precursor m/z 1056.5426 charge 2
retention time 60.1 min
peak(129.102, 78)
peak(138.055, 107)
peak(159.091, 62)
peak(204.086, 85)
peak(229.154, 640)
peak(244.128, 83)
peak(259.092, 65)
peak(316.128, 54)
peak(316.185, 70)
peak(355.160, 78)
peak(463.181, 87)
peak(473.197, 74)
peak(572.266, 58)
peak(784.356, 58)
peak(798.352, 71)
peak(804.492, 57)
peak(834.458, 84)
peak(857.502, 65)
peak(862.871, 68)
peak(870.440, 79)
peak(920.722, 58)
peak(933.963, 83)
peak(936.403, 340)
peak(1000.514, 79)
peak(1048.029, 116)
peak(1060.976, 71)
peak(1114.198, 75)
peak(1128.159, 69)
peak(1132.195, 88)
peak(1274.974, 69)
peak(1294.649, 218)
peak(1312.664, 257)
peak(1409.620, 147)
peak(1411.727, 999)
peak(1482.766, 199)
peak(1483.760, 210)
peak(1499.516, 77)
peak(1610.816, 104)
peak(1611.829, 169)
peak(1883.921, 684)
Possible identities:
  NPGGRPALAYESVVAQEGSPI: 90%
Modifications: none
Elemental formula: C92H146N26O31
Theoretical neutral mass: 2111.0647 Da
Error: +2.8 ppm
Matched intensity: 62%
Bond coverage: 8 of 20
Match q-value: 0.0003
Taxon: Bos taurus
Measured neutral mass: 2111.071 Da
Assignments:
m/z 229.154: y2
m/z 316.185: y3
m/z 834.458: b9
m/z 870.440: b17^2
m/z 1048.029: precursor-NH3^2
m/z 1294.649: b13-H2O
m/z 1312.664: b13
m/z 1411.727: b14
m/z 1482.766: b15
m/z 1483.760: b15 13C
m/z 1610.816: b16
m/z 1611.829: b16 13C
m/z 1883.921: b19

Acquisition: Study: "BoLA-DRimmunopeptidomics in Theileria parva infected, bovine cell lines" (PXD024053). The sample was taken from Bos taurus. Prep note: protease digestion skipped.